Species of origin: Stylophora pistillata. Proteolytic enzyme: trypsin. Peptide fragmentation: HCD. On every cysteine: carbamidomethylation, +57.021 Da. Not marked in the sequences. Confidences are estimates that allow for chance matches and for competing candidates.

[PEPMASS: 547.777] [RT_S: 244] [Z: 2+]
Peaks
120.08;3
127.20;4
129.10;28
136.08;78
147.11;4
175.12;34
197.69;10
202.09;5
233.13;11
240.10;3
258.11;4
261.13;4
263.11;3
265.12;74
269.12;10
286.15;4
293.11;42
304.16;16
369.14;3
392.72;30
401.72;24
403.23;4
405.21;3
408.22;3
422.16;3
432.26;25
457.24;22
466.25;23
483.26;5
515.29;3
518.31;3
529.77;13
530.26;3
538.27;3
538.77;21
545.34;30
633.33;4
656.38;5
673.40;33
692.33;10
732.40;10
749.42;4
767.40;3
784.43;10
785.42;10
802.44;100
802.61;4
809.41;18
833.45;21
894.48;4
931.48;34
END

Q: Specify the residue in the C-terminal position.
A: Arginine [R].

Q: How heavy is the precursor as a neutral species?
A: Using (m/z − 1.00728) × 2, the mass is 1093.539 Da.

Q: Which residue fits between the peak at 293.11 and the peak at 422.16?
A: The residue mass of glutamate (E) is 129.04, which matches the gap of 129.05.

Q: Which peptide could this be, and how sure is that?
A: YEEQLKER [very high]

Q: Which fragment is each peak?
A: 175.12 (y1), 304.16 (y2), 432.26 (y3), 545.34 (y4), 673.40 (y5), 802.44 (y6), 401.72 (y6++), 931.48 (y7), 466.25 (y7++), 293.11 (b2), 422.16 (b3), 286.15 (y2-H2O), 656.38 (y5-NH3), 784.43 (y6-H2O), 785.42 (y6-NH3), 392.72 (y6-H2O++), 457.24 (y7-H2O++), 265.12 (a2), 538.77 (p-H2O++), 240.10 (int. EQ-H2O), 258.11 (int. EQ), 136.08 (imm Y)
Likely co-fragmented peptide: M[+15.9949]LTVDQSKR [z=2] - 261.13 (b2), 518.31 (y4), 633.33 (y5), 732.40 (y6), 833.45 (y7)